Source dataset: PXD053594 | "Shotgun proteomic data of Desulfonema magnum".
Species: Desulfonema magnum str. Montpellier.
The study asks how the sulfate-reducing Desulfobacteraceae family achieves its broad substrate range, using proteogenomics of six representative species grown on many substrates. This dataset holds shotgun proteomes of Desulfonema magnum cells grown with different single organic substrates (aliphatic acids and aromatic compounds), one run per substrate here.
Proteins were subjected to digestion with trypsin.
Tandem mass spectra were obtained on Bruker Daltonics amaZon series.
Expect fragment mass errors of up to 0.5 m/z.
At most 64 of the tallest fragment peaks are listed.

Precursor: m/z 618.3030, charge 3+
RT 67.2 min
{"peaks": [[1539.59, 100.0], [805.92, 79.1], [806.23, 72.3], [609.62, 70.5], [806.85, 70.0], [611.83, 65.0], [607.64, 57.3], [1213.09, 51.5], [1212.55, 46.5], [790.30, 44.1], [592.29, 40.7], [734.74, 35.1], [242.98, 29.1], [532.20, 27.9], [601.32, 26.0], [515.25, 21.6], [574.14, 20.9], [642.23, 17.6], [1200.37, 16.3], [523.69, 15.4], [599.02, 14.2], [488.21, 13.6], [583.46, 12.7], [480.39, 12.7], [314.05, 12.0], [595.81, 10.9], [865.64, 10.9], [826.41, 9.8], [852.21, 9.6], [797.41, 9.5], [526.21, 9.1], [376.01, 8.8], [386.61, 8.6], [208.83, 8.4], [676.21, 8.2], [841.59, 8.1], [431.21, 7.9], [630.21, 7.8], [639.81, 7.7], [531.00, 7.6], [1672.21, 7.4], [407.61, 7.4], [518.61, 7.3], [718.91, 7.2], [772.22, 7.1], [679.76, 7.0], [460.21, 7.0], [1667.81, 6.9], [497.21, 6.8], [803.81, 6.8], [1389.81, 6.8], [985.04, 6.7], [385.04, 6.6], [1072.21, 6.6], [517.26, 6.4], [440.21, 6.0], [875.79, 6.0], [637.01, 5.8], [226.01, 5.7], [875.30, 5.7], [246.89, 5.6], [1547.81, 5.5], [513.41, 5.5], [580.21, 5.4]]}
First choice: NQAAWVHANAPDMATQK [99%]
Mods: none | Chemical formula: C79H121N25O25S | Theoretical neutral mass: 1851.8686 Da | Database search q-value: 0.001 | Taxon: Desulfonema magnum | Precursor neutral mass: 1851.887 Da
Matched peaks:
- y14, 1539.59
- y15^2+, 805.92
- y7, 790.30
- y11^2+, 592.29
- y13^2+, 734.74
- b2, 242.98
- b10^2+, 532.20
- y12^2+ or a6, 642.23
- y11-H2O^2+, 583.46
- b3, 314.05
- y3, 376.01
- y6-NH3, 676.21
- y7-H2O, 772.22
- b4, 385.04
- b2-NH3, 226.01